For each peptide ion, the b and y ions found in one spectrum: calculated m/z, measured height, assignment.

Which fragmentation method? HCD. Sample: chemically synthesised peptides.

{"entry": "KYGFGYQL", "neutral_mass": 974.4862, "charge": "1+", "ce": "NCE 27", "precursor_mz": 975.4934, "msms": [[260.160,0.32,"y2"],[292.166,0.06,"b2"],[423.224,0.10,"y3"],[480.245,0.05,"y4"],[496.255,0.27,"b4"],[627.314,0.22,"y5"],[684.335,0.36,"y6"],[716.340,1.00,"b6"],[844.399,0.85,"b7"],[847.398,0.42,"y7"]]}

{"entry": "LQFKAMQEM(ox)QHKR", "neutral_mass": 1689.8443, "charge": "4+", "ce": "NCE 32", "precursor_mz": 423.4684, "msms": [[175.119,0.78,"y1"],[220.640,0.12,"y3^2+"],[242.150,0.27,"b2"],[284.669,0.02,"y4^2+"],[303.214,0.46,"y2"],[358.187,0.14,"y5^2+"],[389.218,0.02,"b3"],[422.708,0.11,"y6^2+"],[424.228,0.07,"b7^2+"],[434.885,0.22,"y10^3+"],[440.273,0.51,"y3"],[483.908,0.18,"y11^3+"],[486.738,0.20,"y7^2+"],[506.251,0.02,"b12^3+"],[526.594,0.02,"y12^3+"],[552.258,0.49,"y8^2+"],[568.331,0.38,"y4"],[587.776,1.00,"y9^2+"],[651.824,0.27,"y10^2+"],[694.826,0.02,"b11^2+"],[715.367,0.14,"y5"],[725.358,0.02,"y11^2+"],[844.409,0.16,"y6"],[972.468,0.11,"y7"],[1103.508,0.02,"y8"],[1174.546,0.02,"y9"]]}

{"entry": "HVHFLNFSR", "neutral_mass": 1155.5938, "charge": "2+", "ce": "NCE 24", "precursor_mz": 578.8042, "msms": [[175.119,0.02,"y1"],[237.135,0.68,"b2"],[262.151,0.01,"y2"],[374.194,0.04,"b3"],[409.219,0.01,"y3"],[460.741,0.26,"y7^2+"],[491.748,0.01,"b8^2+"],[510.275,0.19,"y8^2+"],[521.262,0.02,"b4"],[523.262,0.03,"y4"],[634.346,0.02,"b5"],[636.346,0.08,"y5"],[748.389,0.01,"b6"],[783.415,0.18,"y6"],[920.474,1.00,"y7"],[982.489,0.01,"b8"],[1019.542,0.06,"y8"]]}

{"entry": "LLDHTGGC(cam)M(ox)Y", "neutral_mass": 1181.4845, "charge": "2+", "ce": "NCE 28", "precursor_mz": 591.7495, "msms": [[182.081,0.43,"y1"],[227.175,0.20,"b2"],[329.117,0.49,"y2"],[342.202,0.05,"b3"],[427.695,0.37,"b8^2+"],[479.261,0.11,"b4"],[489.147,0.11,"y3"],[501.213,0.21,"b9^2+"],[535.208,0.02,"y9^2+"],[546.169,0.02,"y4"],[580.309,0.16,"b5"],[603.190,0.04,"y5"],[637.330,0.10,"b6"],[694.352,0.27,"b7"],[704.238,0.08,"y6"],[841.297,0.05,"y7"],[854.383,1.00,"b8"],[956.324,0.42,"y8"],[1001.418,0.57,"b9"],[1069.408,0.18,"y9"]]}

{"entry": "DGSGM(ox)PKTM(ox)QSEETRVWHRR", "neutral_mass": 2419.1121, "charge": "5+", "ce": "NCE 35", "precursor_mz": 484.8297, "msms": [[166.114,0.02,"y2^2+"],[173.056,0.37,"b2"],[175.119,1.00,"y1"],[234.643,0.02,"y3^2+"],[260.088,0.06,"b3"],[331.220,0.03,"y2"],[337.530,0.60,"y7^3+"],[377.217,0.04,"y5^2+"],[380.544,0.12,"y8^3+"],[423.558,0.07,"y9^3+"],[452.569,0.20,"y10^3+"],[468.279,0.04,"y3"],[495.255,0.18,"y11^3+"],[505.791,0.16,"y7^2+"],[544.267,0.12,"y12^3+"],[570.313,0.18,"y8^2+"],[577.950,0.28,"y13^3+"],[620.648,0.11,"y14^3+"],[634.834,0.11,"y9^2+"],[652.999,0.37,"y15^3+"],[678.350,0.20,"y10^2+"],[742.379,0.08,"y11^2+"],[866.421,0.05,"y13^2+"]]}

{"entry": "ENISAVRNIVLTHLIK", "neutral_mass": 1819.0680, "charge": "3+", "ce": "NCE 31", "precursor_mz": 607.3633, "msms": [[147.113,0.06,"y1"],[187.144,0.07,"y3^2+"],[244.093,0.27,"b2"],[260.197,0.05,"y2"],[306.197,0.01,"y5^2+"],[357.177,0.03,"b3"],[362.739,0.02,"y6^2+"],[373.281,0.05,"y3"],[412.274,0.03,"y7^2+"],[442.733,0.01,"b8^2+"],[510.340,0.05,"y4"],[603.888,0.09,"y10^2+"],[611.388,0.12,"y5"],[653.422,0.14,"y11^2+"],[688.940,0.29,"y12^2+"],[724.472,0.32,"y6"],[732.456,1.00,"y13^2+"],[788.998,0.35,"y14^2+"],[823.540,0.19,"y7"],[846.020,0.07,"y15^2+"],[884.458,0.04,"b8"],[997.543,0.02,"b9"],[1050.667,0.02,"y9"],[1096.611,0.01,"b10"]]}

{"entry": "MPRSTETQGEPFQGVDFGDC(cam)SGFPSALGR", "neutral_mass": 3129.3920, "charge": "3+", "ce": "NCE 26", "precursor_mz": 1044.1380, "msms": [[175.119,0.07,"y1"],[232.140,0.14,"y2"],[345.224,0.09,"y3"],[385.202,0.03,"b3"],[503.294,0.05,"y5"],[559.251,0.10,"b10^2+"],[600.346,0.71,"y6"],[607.777,0.06,"b11^2+"],[681.311,0.08,"b12^2+"],[702.324,0.08,"b6"],[743.325,0.05,"y14^2+"],[745.341,0.11,"b13^2+"],[747.415,0.07,"y7"],[773.851,0.13,"b14^2+"],[803.372,0.07,"b7"],[804.436,0.19,"y8"],[823.386,0.07,"b15^2+"],[880.899,0.07,"b16^2+"],[885.399,0.09,"y17^2+"],[891.468,0.23,"y9"],[931.430,0.24,"b8"],[954.433,0.06,"b17^2+"],[958.933,0.03,"y18^2+"],[988.452,0.08,"b9"],[1007.460,0.46,"y19^2+"],[1051.499,0.17,"y10"],[1100.492,0.08,"y21^2+"],[1117.494,1.00,"b10"],[1166.526,0.13,"y11"],[1223.547,0.49,"y12"],[1266.034,0.04,"b23^2+"],[1361.615,0.14,"b12"],[1370.616,0.20,"y13"],[1485.643,0.35,"y14"],[1489.674,0.08,"b13"],[1546.695,0.06,"b14"],[1584.711,0.06,"y15"],[1641.733,0.26,"y16"],[1645.764,0.06,"b15"]]}

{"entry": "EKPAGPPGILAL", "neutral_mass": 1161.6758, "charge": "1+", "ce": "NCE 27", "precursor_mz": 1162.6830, "msms": [[355.198,0.02,"b3"],[483.256,0.02,"b5"],[580.309,0.05,"b6"],[583.381,0.07,"y6"],[680.434,0.85,"y7"],[734.383,0.03,"b8"],[737.456,0.30,"y8"],[808.493,0.02,"y9"],[847.467,0.28,"b9"],[905.545,1.00,"y10"],[960.551,0.24,"b10"],[1031.588,0.25,"b11"],[1033.641,0.07,"y11"]]}

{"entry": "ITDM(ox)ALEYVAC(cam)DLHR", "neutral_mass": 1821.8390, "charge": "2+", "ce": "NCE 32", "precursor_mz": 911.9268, "msms": [[175.119,0.38,"y1"],[548.238,0.19,"b5"],[700.320,0.32,"y5"],[771.357,0.72,"y6"],[870.425,0.53,"y7"],[1033.488,0.99,"y8"],[1162.531,1.00,"y9"],[1275.615,0.66,"y10"],[1346.652,0.17,"y11"]]}

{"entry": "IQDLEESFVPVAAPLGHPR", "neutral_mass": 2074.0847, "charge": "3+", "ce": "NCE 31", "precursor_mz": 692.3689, "msms": [[175.119,0.06,"y1"],[242.150,0.23,"b2"],[338.698,0.21,"y6^2+"],[357.177,0.20,"b3"],[374.217,0.05,"y7^2+"],[409.231,0.14,"y3"],[409.735,0.06,"y8^2+"],[466.252,0.09,"y4"],[470.261,0.04,"b4"],[507.796,0.51,"y10^2+"],[557.330,0.02,"y11^2+"],[579.336,0.05,"y5"],[599.304,0.05,"b5"],[676.389,0.76,"y6"],[728.346,0.04,"b6"],[738.902,0.02,"y14^2+"],[747.426,0.26,"y7"],[815.378,0.08,"b7"],[818.463,0.49,"y8"],[917.532,0.13,"y9"],[962.447,0.08,"b8"],[1014.584,1.00,"y10"],[1061.515,0.10,"b9"],[1113.653,0.05,"y11"],[1158.568,0.02,"b10"]]}